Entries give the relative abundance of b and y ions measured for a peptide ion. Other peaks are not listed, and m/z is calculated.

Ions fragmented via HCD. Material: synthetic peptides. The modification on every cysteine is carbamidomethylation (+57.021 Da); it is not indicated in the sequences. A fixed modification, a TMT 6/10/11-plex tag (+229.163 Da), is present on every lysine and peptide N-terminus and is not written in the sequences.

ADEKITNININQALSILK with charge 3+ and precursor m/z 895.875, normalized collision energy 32
376.2757 38 y1
416.2343 16 b2
451.7710 7 b4^2
489.3598 63 y2
508.3130 11 b5^2
602.4438 24 y3
615.8583 39 b7^2
672.4004 32 b8^2
689.4759 72 y4
729.4219 100 b9^2
785.9639 61 b10^2
802.5599 51 y5
842.9854 46 b11^2
873.5970 33 y6
907.0146 76 b12^2
942.5332 67 b13^2
999.0752 26 b14^2
1001.6556 14 y7
1042.5912 16 b15^2
1099.1333 9 b16^2
1115.6986 26 y8

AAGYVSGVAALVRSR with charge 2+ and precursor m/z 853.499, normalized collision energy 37
175.1190 67 y1
262.1510 20 y2
301.2073 100 b1
372.2444 65 b2
429.2659 41 b3
517.3205 11 y4
592.3292 73 b4
691.3976 43 b5
703.3992 13 y14^2
722.9273 33 b13^2
766.4434 16 b14^2
772.4788 20 y7
778.4297 18 b6
835.4511 42 b7
934.5195 28 b8
1005.5566 16 b9
1015.6007 18 y10
1076.5938 16 b10
1114.6691 19 y11
1405.7910 14 y14
1531.8794 9 b14

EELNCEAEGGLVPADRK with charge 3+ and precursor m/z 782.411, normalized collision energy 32
266.6920 100 y2^2
324.2055 2 y3^2
359.2128 14 b1
376.2757 6 y1
408.2505 27 y5^2
457.7847 8 y6^2
488.2554 16 b2
514.3267 3 y7^2
532.3768 8 y2
542.8375 5 y8^2
571.3481 42 y9^2
601.3395 11 b3
635.8694 7 y10^2
671.3880 19 y11^2
715.3824 14 b4
718.4409 1 y4
735.9093 4 y12^2
815.4937 37 y5
815.9246 6 y13^2
872.9461 8 y14^2
875.4130 5 b5
914.5621 5 y6
929.4882 8 y15^2
985.4780 3 b16^2
994.0095 7 y16^2
1004.4556 10 b6
1027.6461 1 y7
1075.4928 6 b7
1084.6676 2 y8
1141.6891 5 y9
1204.5353 6 b8
1270.7317 2 y10
1318.5782 5 b10
1431.6624 2 b11
1530.7307 1 b12

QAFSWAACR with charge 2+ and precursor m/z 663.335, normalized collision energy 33
175.1190 69 y1
335.1496 9 y2
358.2288 100 b1
406.1867 11 y3
429.2659 53 b2
477.2238 17 y4
576.3343 44 b3
750.3351 32 y6
849.4457 30 b5
897.4036 28 y7
920.4828 45 b6
968.4407 53 y8
991.5199 32 b7
1151.5505 14 b8

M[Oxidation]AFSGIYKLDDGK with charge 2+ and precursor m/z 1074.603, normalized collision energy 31
376.2757 8 y1
377.2056 10 b1
433.2972 100 y2
448.2427 7 b2
548.3242 36 y3
595.3112 8 b3
663.3511 8 y4
682.3431 3 b4
733.9346 6 y9^2
776.4351 10 y5
777.4506 5 y10^2
800.9441 12 b10^2
850.9848 4 y11^2
852.4487 6 b6
858.4576 35 b11^2
886.5034 11 y12^2
1133.6930 7 y6
1296.7563 13 y7
1372.7699 5 b8
1466.8619 6 y9
1553.8939 4 y10
1600.8810 9 b10
1715.9078 17 b11

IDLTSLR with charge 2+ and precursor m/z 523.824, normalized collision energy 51
175.1190 60 y1
288.2030 6 y2
343.2543 17 b1
375.2350 4 y3
458.2812 100 b2
476.2827 3 y4
571.3653 23 b3
589.3668 18 y5
672.4130 9 b4
704.3937 3 y6
759.4450 2 b5

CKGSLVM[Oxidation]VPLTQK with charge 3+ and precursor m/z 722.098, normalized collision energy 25
376.2757 7 y1
408.2631 30 y5^2
446.2598 2 b4^2
457.7972 4 y6^2
502.8018 9 b5^2
504.3343 7 y2
552.3360 23 b6^2
605.3820 14 y3
625.8537 56 b7^2
675.3879 100 b8^2
718.4661 5 y4
723.9143 2 b9^2
780.4563 9 b10^2
815.5188 77 y5
830.9802 4 b11^2
895.0095 1 b12^2
914.5872 8 y6
1004.5963 10 b5
1061.6227 5 y7
1103.6647 3 b6
1160.6910 2 y8
1250.7001 2 b7
1349.7686 7 b8

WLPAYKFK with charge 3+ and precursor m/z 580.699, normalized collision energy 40
376.2757 25 y1
416.2495 85 b1
440.8047 5 y3^2
522.3363 12 y4^2
523.3442 28 y2
529.3336 53 b2
557.8549 8 y5^2
606.3813 100 y6^2
609.3760 6 b6^2
626.3864 1 b3
662.9233 31 y7^2
682.9102 2 b7^2
697.4235 8 b4
860.4868 5 b5
880.6021 7 y3
1043.6654 5 y4
1114.7025 5 y5
1211.7552 27 y6
1324.8394 1 y7

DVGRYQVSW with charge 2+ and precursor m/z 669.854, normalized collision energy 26
205.0972 25 y1
292.1292 67 y2
329.1977 12 b4^2
345.1971 66 b1
391.1976 7 y3
410.7294 12 b5^2
444.2656 12 b2
474.7587 27 b6^2
501.2870 2 b3
524.2928 54 b7^2
567.8089 100 b8^2
657.3881 9 b4
682.3195 3 y5
820.4515 4 b5
895.4421 11 y7
948.5101 4 b6
994.5105 55 y8
1047.5785 12 b7

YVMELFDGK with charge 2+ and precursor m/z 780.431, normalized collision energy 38
376.2757 10 y1
393.2336 63 b1
433.2972 100 y2
492.3019 39 b2
548.3242 16 y3
623.3424 20 b3
695.3926 19 y4
752.3850 38 b4
808.4766 14 y5
865.4691 17 b5
937.5192 9 y6
1012.5375 6 b6
1068.5597 14 y7
1127.5645 22 b7
1167.6281 11 y8
1184.5859 1 b8

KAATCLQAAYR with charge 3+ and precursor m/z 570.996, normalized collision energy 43
175.1190 76 y1
294.2177 25 b1^2
329.7362 30 b2^2
338.1823 12 y2
365.2548 28 b3^2
409.2194 13 y3
415.7787 27 b4^2
480.2565 26 y4
495.7940 100 b5^2
552.3360 53 b6^2
587.4281 8 b1
608.3151 23 y5
616.3653 69 b7^2
651.8839 24 b8^2
658.4652 5 b2
687.4024 9 b9^2
721.3992 18 y6
729.5023 4 b3
768.9341 9 b10^2
830.5500 5 b4
881.4298 14 y7
982.4775 15 y8
990.5807 3 b5
1053.5146 9 y9
1103.6647 3 b6
1124.5518 17 y10

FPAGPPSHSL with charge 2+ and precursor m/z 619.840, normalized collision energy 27
110.0706 18 imm H
219.1339 5 y2
356.1928 21 y3
377.2386 26 b1
443.2249 2 y4
510.7769 77 b8^2
554.2928 100 b9^2
602.3500 44 b4
637.3304 16 y6
694.3519 6 y7
699.4027 6 b5
765.3890 1 y8
862.4418 18 y9
883.4875 34 b7
1020.5464 2 b8

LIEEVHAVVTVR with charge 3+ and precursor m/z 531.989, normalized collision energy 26
175.1190 10 y1
343.2543 2 b1
375.2350 6 y3
391.2376 78 y7^2
440.7718 58 y8^2
456.3383 3 b2
474.3035 27 y4
475.7791 100 b6^2
505.2931 10 y9^2
511.2976 63 b7^2
560.8318 22 b8^2
573.3719 57 y5
585.3809 12 b3
610.3660 8 b9^2
644.4090 91 y6
660.8899 3 b10^2
714.4235 68 b4
781.4679 20 y7
813.4919 70 b5

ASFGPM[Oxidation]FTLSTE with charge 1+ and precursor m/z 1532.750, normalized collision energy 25
301.2073 22 b1
388.2393 30 b2
535.3077 63 b3
592.3292 62 b4
689.3820 7 b5
836.4174 39 b6
941.4285 30 y8
983.4858 56 b7
998.4500 35 y9
1084.5334 70 b8
1145.5183 15 y10
1197.6176 100 b9
1232.5504 29 y11
1284.6495 61 b10
1385.6973 34 b11